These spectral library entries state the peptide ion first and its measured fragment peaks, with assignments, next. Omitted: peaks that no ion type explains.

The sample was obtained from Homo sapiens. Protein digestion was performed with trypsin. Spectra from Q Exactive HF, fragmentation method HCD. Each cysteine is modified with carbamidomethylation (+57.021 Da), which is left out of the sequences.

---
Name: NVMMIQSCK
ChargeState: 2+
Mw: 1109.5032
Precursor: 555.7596
peaks:
  129.102: 15  # y1-H2O
  130.086: 6  # y1-NH3
  147.112: 10  # y1
  186.124: 100  # a2
  214.119: 29  # b2
  235.093: 5  # MM-CO internal
  242.150: 4  # IQ internal
  263.089: 5  # MM internal
  307.142: 13  # y2
  345.159: 11  # b3
  376.173: 5  # MMI internal
  394.175: 27  # y3
  504.223: 10  # y4-H2O
  505.209: 9  # y4-NH3
  522.230: 13  # y4
  635.320: 19  # y5
  766.360: 26  # y6
  897.401: 54  # y7
Assignment confidence: very strong